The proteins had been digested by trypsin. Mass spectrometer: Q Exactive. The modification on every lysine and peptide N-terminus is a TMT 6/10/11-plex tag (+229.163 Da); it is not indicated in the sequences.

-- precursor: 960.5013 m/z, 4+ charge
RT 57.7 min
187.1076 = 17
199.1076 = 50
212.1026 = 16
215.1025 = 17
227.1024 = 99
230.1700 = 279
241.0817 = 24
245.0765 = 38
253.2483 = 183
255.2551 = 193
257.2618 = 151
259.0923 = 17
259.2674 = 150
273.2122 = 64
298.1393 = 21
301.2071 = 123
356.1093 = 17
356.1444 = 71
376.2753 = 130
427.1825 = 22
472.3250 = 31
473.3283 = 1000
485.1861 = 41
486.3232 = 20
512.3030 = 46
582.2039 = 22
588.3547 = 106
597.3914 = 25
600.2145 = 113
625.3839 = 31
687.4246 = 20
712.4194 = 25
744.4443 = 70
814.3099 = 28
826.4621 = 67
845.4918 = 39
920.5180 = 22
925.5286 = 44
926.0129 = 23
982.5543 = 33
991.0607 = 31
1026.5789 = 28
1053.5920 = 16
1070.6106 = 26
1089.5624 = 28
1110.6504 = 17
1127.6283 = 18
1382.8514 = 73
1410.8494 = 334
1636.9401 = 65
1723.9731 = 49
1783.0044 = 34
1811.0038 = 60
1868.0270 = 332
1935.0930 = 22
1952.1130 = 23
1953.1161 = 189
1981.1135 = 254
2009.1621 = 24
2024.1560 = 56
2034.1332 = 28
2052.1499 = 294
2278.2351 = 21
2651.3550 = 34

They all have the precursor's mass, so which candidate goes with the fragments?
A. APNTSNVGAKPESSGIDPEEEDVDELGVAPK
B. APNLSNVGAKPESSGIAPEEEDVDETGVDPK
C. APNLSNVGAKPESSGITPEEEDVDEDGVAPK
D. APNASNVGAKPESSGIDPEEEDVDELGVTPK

Option B: APNLSNVGAKPESSGIAPEEEDVDETGVDPK. b and y ions matched: 4 for A, 26 for B, 17 for C and 4 for D.

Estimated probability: 99%
Interpreted peaks:
y1	376.2753
y2	473.3283
y3	588.3547
y4	687.4246
y5	744.4443
y6	845.4918
y8	1089.5624
b1	301.2071
b3	512.3030
b4	625.3839
b5	712.4194
b6	826.4621
b7	925.5286
b8	982.5543
b9	1053.5920
b10	1410.8494
b12	1636.9401
b13	1723.9731
b14	1811.0038
b15	1868.0270
b16	1981.1135
b16++	991.0607
b17	2052.1499
b17++	1026.5789
b19	2278.2351
b22	2651.3550
b17-H2O	2034.1332
a1	273.2122
a4	597.3914
a10	1382.8514
a14	1783.0044
a16	1953.1161
a17	2024.1560
DV-CO internal	187.1076
PE-CO internal	199.1076
PN internal	212.1026
DV internal	215.1025
PE internal	227.1024
EE-H2O internal	241.0817
ED internal	245.0765
EE internal	259.0923
APE internal	298.1393
PEE internal	356.1444
APEE internal	427.1825
PEEE internal	485.1861
GAK internal	486.3232
PEEED internal	600.2145
tag ion	230.1700